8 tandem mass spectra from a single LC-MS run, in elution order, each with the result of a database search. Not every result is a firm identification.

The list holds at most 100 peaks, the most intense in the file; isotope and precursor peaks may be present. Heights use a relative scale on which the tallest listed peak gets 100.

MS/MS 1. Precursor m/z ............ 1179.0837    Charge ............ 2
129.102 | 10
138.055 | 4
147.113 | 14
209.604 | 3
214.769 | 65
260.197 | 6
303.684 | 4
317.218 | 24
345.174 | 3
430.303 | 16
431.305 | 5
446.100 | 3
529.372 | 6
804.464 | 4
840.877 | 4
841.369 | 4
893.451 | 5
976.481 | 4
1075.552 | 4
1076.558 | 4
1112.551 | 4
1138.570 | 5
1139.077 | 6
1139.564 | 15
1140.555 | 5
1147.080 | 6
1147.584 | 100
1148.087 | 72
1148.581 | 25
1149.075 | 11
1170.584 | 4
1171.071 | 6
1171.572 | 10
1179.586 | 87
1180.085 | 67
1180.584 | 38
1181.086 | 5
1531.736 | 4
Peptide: RLTGSYNTM(+15.99)VGNNEGSMVLGLK
How sure: 80%
Alternative assignments: RLTGSYNTM(+15.99)VGNNEGSMVLGIK (prob. 5%)
Leucine and isoleucine cannot be told apart here.
Peak assignments (first sequence): 129.102 y_1-H2O, 147.113 y_1, 260.197 y_2, 317.218 y_3, 430.303 y_4, 431.305 y_4 13C, 529.372 y_5, 804.464 y_8, 893.451 b_8, 976.481 b_9-CH4SO, 1075.552 b_10-CH4SO, 1076.558 b_10-CH4SO 13C, 1147.080 precursor-CH4SO²⁺

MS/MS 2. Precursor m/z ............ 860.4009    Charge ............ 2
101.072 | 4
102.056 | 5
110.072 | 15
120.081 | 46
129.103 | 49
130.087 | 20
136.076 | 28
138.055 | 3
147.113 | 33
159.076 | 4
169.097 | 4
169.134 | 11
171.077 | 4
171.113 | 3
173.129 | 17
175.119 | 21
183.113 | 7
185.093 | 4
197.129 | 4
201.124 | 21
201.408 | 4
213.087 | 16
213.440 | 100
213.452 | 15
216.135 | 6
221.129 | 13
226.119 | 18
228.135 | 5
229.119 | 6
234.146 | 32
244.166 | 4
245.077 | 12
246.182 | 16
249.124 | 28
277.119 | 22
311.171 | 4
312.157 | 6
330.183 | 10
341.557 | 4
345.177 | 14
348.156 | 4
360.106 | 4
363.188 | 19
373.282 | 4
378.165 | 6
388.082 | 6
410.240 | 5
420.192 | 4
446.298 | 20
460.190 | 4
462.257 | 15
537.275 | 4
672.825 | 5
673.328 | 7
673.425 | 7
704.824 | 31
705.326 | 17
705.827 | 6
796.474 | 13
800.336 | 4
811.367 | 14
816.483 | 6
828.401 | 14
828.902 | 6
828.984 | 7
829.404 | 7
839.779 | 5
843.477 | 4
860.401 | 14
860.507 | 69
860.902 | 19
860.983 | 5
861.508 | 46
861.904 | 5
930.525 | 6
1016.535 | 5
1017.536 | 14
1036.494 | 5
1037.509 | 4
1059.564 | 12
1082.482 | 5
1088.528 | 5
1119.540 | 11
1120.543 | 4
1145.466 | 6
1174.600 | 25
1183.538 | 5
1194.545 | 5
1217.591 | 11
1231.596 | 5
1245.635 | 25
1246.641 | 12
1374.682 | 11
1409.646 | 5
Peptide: VPDPQM(+15.99)SMENLVESK
How sure: 95%
Peak assignments: 101.072 immonium Q, 102.056 immonium E, 129.103 y_1-H2O, 130.087 y_1-NH3, 147.113 y_1, 169.134 a_2, 197.129 b_2, 216.135 y_2-H2O, 234.146 y_2, 312.157 b_3, 345.177 y_3-H2O, 363.188 y_3, 460.190 internal PQM(+15.99)S, 462.257 y_4, 537.275 b_5, 672.825 y_12-CH4SO²⁺, 673.328 y_12-CH4SO²⁺ 13C, 704.824 y_12²⁺, 705.326 y_12²⁺ 13C, 705.827 y_12²⁺ 13C2, 828.401 precursor-CH4SO²⁺, 828.902 precursor-CH4SO²⁺ 13C, 829.404 precursor-CH4SO²⁺ 13C2, 860.401 precursor²⁺, 860.902 precursor²⁺ 13C, 1036.494 y_9, 1119.540 y_10-CH4SO, 1120.543 y_10-CH4SO 13C, 1145.466 b_10, 1183.538 y_10, 1194.545 b_11-CH4SO

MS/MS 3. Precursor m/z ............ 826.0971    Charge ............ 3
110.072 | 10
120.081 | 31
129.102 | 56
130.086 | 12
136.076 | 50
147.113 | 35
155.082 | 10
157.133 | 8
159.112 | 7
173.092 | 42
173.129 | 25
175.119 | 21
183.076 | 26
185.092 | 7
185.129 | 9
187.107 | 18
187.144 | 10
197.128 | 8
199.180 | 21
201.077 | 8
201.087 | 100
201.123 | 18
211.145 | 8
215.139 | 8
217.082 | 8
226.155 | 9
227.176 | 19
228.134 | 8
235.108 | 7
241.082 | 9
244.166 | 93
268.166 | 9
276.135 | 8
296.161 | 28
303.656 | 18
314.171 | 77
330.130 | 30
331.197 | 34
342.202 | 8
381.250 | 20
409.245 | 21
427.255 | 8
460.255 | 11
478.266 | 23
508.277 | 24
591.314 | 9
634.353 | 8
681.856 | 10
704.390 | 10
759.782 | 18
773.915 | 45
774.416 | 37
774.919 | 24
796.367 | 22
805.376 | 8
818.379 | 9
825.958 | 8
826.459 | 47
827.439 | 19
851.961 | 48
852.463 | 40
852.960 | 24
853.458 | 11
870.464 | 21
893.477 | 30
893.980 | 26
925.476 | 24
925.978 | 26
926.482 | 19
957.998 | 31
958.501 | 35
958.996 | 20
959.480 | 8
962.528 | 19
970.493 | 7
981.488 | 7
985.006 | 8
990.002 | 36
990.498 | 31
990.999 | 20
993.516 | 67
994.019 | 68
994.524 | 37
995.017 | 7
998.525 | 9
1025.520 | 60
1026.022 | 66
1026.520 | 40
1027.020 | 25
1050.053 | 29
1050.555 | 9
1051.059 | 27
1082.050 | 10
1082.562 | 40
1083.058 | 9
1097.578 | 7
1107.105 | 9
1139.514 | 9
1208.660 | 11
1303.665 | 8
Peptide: EALLAEM(+15.99)GVAIREDGGTLGVFSPK
How sure: 99%
Peak assignments: 120.081 immonium F, 129.102 y_1-H2O, 130.086 y_1-NH3, 147.113 y_1, 157.133 internal AL-CO, 173.092 a_2, 183.076 b_2-H2O, 185.092 internal SP, 185.129 internal AL, 187.144 internal TL-CO, 197.128 internal TL-H2O, 199.180 internal LL-CO, 201.087 b_2, 215.139 internal TL, 226.155 y_2-H2O, 227.176 internal LL, 228.134 internal GVA, 235.108 internal FS, 244.166 y_2, 296.161 b_3-H2O, 314.171 b_3, 331.197 y_3, 409.245 b_4-H2O, 427.255 b_4, 460.255 y_4-H2O, 478.266 y_4, 634.353 y_6, 681.856 y_13²⁺, 773.915 y_15²⁺, 774.416 y_15²⁺ 13C, 774.919 y_15²⁺ 13C2, 851.961 y_17²⁺, 852.463 y_17²⁺ 13C, 852.960 y_17²⁺ 13C2, 853.458 y_17²⁺ 13C3, 893.477 y_18-CH4SO²⁺, 893.980 y_18-CH4SO²⁺ 13C, 925.476 y_18²⁺, 925.978 y_18²⁺ 13C, 926.482 y_18²⁺ 13C2, 957.998 y_19-CH4SO²⁺, 958.501 y_19-CH4SO²⁺ 13C, 958.996 y_19-CH4SO²⁺ 13C2, 962.528 y_10, 981.488 y_19-NH3²⁺, 990.002 y_19²⁺, 990.498 y_19²⁺ 13C, 990.999 y_19²⁺ 13C2, 993.516 y_20-CH4SO²⁺, 994.019 y_20-CH4SO²⁺ 13C, 994.524 y_20-CH4SO²⁺ 13C2, 995.017 y_20-CH4SO²⁺ 13C3, 1025.520 y_20²⁺, 1026.022 y_20²⁺ 13C, 1026.520 y_20²⁺ 13C2, 1027.020 y_20²⁺ 13C3, 1082.050 y_21²⁺

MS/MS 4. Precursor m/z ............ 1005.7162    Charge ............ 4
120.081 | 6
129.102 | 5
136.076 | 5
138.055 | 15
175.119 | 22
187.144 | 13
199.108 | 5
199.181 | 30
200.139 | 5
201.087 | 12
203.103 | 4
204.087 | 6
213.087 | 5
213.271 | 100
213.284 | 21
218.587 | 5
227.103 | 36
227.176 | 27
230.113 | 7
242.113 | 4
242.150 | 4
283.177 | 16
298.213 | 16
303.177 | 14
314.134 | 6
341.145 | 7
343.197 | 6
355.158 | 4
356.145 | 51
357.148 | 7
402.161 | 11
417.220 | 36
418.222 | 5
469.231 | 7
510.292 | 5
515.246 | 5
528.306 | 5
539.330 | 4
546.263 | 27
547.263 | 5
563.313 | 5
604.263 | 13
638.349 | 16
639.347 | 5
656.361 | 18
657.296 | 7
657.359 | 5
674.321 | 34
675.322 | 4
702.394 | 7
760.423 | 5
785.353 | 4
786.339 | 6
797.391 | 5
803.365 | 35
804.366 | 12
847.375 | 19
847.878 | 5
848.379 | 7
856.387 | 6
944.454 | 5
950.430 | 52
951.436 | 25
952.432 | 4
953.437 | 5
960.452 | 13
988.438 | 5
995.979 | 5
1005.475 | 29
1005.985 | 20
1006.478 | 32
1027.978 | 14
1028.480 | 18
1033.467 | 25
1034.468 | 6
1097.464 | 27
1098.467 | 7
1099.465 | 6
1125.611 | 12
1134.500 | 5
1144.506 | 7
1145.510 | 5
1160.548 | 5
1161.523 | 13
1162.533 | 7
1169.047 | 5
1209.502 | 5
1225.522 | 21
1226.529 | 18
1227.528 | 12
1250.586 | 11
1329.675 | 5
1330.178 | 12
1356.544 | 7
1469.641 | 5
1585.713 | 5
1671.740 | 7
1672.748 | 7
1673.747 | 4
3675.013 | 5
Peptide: ILAETQPELGTWGDGKGEDELSPEEIQM(+15.99)FEQENQR
How sure: 90%
Peak assignments: 120.081 immonium F, 175.119 y_1, 199.108 internal PE-CO, 199.181 a_2, 201.087 internal AE, 227.103 internal PE, 227.176 b_2, 230.113 internal TQ, 242.150 internal IQ, 298.213 b_3, 303.177 y_2, 314.134 internal SPE, 356.145 internal PEE, 357.148 internal PEE 13C, 417.220 y_3, 418.222 y_3 13C, 469.231 internal PEEI, 510.292 b_5-H2O, 528.306 b_5, 546.263 y_4, 547.263 y_4 13C, 604.263 y_9-H2O²⁺, 638.349 b_6-H2O, 639.347 b_6-H2O 13C, 656.361 b_6, 657.296 y_5-NH3, 657.359 b_6 13C, 674.321 y_5, 675.322 y_5 13C, 785.353 y_6-H2O, 786.339 y_6-NH3, 803.365 y_6, 804.366 y_6 13C, 847.375 y_13²⁺, 847.878 y_13²⁺ 13C, 848.379 y_13²⁺ 13C2, 950.430 y_7, 951.436 y_7 13C, 952.432 y_7 13C2, 953.437 y_7 13C3, 1033.467 y_8-CH4SO, 1034.468 y_8-CH4SO 13C, 1097.464 y_8, 1098.467 y_8 13C, 1099.465 y_8 13C2, 1161.523 y_9-CH4SO, 1162.533 y_9-CH4SO 13C, 1225.522 y_9, 1226.529 y_9 13C, 1227.528 y_9 13C2

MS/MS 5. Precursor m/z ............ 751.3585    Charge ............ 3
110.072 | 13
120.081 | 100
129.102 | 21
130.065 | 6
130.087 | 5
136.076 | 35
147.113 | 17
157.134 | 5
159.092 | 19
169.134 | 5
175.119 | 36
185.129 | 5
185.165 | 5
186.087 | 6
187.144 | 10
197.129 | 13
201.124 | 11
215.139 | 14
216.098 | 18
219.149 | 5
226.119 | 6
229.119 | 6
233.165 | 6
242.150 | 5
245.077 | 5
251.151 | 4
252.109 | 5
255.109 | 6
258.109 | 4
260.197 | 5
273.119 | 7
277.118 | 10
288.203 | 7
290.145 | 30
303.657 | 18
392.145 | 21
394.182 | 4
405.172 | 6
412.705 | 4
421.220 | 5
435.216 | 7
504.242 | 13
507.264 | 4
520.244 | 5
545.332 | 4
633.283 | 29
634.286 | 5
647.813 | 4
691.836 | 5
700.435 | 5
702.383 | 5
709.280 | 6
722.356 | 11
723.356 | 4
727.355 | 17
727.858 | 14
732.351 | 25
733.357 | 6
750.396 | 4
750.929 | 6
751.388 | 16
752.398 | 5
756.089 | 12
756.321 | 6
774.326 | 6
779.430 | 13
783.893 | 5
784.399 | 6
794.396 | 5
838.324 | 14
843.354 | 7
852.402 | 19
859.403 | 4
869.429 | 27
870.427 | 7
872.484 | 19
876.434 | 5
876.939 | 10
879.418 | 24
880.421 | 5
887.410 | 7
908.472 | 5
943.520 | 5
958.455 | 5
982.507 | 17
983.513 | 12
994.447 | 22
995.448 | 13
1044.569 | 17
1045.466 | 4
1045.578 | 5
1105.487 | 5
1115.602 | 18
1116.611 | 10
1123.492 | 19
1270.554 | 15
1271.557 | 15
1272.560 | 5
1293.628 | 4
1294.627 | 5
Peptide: QQHITNFLFEDFVEVDDR
How sure: 99%
Peak assignments: 110.072 immonium H, 120.081 immonium F, 175.119 y_1, 187.144 internal IT-CO, 197.129 internal IT-H2O, 201.124 internal VE-CO, 215.139 internal IT, 216.098 internal TN, 229.119 internal VE, 245.077 internal ED, 251.151 internal HI, 273.119 y_2-NH3, 277.118 internal FE, 290.145 y_2, 392.145 internal FED, 394.182 b_3, 405.172 y_3, 435.216 b_7²⁺, 504.242 y_4, 507.264 b_4, 633.283 y_5, 634.286 y_5 13C, 722.356 b_6, 723.356 b_6 13C, 732.351 y_6, 733.357 y_6 13C, 852.402 b_7-NH3, 869.429 b_7, 870.427 b_7 13C, 879.418 y_7, 880.421 y_7 13C, 982.507 b_8, 983.513 b_8 13C, 994.447 y_8, 995.448 y_8 13C, 1105.487 y_9-H2O, 1123.492 y_9, 1270.554 y_10, 1271.557 y_10 13C, 1272.560 y_10 13C2

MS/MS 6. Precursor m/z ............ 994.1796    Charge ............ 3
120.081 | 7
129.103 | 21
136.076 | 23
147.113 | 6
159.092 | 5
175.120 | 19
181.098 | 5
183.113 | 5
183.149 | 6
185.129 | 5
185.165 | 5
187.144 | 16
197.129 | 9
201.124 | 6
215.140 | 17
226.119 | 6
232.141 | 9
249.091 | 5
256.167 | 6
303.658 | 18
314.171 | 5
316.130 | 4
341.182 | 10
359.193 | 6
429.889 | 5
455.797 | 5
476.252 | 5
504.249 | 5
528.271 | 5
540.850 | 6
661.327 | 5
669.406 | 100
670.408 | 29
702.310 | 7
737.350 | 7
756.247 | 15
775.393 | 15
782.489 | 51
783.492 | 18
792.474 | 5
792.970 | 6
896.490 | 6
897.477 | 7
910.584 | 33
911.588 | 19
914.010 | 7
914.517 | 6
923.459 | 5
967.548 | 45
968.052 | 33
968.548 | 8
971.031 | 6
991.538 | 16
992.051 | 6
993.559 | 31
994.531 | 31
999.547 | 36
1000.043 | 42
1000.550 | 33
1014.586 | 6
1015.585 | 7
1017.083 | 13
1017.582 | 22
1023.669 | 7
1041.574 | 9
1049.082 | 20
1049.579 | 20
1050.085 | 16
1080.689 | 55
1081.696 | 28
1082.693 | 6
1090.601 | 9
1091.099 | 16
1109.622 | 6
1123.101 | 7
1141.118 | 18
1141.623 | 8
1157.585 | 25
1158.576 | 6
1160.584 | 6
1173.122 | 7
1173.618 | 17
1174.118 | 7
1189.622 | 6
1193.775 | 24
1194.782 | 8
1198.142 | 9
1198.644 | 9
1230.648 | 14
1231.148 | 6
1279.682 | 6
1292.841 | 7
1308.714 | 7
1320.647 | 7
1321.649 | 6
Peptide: LTGSYNTM(+15.99)VGNNEGSM(+15.99)VLGLKLPNLLGR
How sure: 99%
Peak assignments: 136.076 immonium Y, 175.120 y_1, 187.144 a_2, 197.129 b_2-H2O, 215.140 b_2, 232.141 y_2, 249.091 internal TM(+15.99), 341.182 b_4-H2O, 359.193 b_4, 455.797 y_8²⁺, 504.249 b_5-H2O, 540.850 y_10²⁺, 669.406 y_6, 670.408 y_6 13C, 737.350 b_7, 782.489 y_7, 783.492 y_7 13C, 792.474 y_15²⁺, 792.970 y_15²⁺ 13C, 910.584 y_8, 911.588 y_8 13C, 914.010 y_17²⁺, 914.517 y_17²⁺ 13C, 967.548 y_19-CH4SO²⁺, 968.052 y_19-CH4SO²⁺ 13C, 968.548 y_19-CH4SO²⁺ 13C2, 971.031 y_18²⁺, 999.547 y_19²⁺, 1000.043 y_19²⁺ 13C, 1000.550 y_19²⁺ 13C2, 1017.083 y_20-CH4SO²⁺, 1017.582 y_20-CH4SO²⁺ 13C, 1023.669 y_9, 1049.082 y_20²⁺, 1049.579 y_20²⁺ 13C, 1050.085 y_20²⁺ 13C2, 1080.689 y_10, 1081.696 y_10 13C, 1082.693 y_10 13C2, 1141.118 y_22-CH4SO²⁺, 1141.623 y_22-CH4SO²⁺ 13C, 1173.122 y_22²⁺, 1173.618 y_22²⁺ 13C, 1174.118 y_22²⁺ 13C2, 1193.775 y_11, 1194.782 y_11 13C, 1292.841 y_12

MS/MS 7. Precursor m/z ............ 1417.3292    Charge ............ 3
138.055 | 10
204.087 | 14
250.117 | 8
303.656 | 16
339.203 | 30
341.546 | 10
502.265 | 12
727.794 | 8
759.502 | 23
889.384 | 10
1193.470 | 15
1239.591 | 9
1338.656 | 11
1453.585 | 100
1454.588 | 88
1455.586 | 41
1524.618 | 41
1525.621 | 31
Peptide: LTDADAM(+15.99)KYTIVVSATASDAAPLQYLAPYSGC(+57.02)SMGEYFR
How sure: 60%
Peak assignments: 339.203 internal PLQ, 502.265 internal PLQY, 889.384 y_7, 1193.470 y_10, 1239.591 b_11, 1338.656 b_12, 1453.585 y_12, 1454.588 y_12 13C, 1455.586 y_12 13C2, 1524.618 y_13, 1525.621 y_13 13C

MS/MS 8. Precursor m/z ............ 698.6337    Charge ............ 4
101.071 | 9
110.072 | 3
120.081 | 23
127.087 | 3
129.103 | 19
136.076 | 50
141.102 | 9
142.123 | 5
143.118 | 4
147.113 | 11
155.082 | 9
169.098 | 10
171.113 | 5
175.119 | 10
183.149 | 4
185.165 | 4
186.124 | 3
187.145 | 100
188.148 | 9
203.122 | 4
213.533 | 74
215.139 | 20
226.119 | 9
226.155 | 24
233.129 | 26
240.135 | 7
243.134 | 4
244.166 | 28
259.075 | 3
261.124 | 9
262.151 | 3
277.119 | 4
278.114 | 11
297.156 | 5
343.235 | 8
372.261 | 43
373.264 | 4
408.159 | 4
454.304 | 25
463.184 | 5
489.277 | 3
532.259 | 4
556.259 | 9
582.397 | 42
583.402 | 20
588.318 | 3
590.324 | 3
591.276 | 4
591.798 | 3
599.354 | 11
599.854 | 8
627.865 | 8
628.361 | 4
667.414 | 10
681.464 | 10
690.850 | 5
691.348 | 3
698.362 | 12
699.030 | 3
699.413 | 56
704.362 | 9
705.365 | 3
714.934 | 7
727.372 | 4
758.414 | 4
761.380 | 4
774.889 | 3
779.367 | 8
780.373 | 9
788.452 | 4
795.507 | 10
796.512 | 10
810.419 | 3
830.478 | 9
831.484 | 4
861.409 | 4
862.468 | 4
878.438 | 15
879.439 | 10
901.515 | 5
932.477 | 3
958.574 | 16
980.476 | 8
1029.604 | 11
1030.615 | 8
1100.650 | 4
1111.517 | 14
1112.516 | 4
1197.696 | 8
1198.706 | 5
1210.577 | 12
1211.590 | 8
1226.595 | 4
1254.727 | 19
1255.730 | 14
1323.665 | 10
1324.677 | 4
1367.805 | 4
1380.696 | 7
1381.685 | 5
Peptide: TIPYSDKLFEMVLGPAAYNVPLPKK
How sure: 98%
Peak assignments: 120.081 immonium F, 129.103 y_1-H2O, 136.076 immonium Y, 147.113 y_1, 187.145 a_2, 188.148 a_2 13C, 215.139 b_2, 226.119 internal GPA, 240.135 internal PAA, 297.156 internal GPAA, 372.261 y_3, 373.264 y_3 13C, 408.159 internal FEM, 463.184 internal PYSD, 582.397 y_5, 583.402 y_5 13C, 591.276 internal PYSDK, 599.354 y_11²⁺, 599.854 y_11²⁺ 13C, 627.865 y_12²⁺, 628.361 y_12²⁺ 13C, 681.464 y_6, 704.362 internal PYSDKL, 705.365 internal PYSDKL 13C, 795.507 y_7, 796.512 y_7 13C, 958.574 y_8, 1029.604 y_9, 1030.615 y_9 13C, 1100.650 y_10, 1197.696 y_11, 1198.706 y_11 13C, 1254.727 y_12, 1255.730 y_12 13C, 1367.805 y_13

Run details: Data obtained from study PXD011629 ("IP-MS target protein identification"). Antibody cross-linked to CNBr-activated Sepharose 4B, pull-down from membrane or nuclear extracts; target band excised from Coomassie-stained SDS-PAGE, in-gel digested; LC-MS/MS on Q Exactive or LTQ Orbitrap Velos. Conditions of this sample: material: SDS-PAGE gel band of immunoprecipitate; treatment: immunoprecipitation with monoclonal antibody; extract: antibody pull-down, in-gel digest. Enzyme: trypsin. Which fragmentation method? HCD.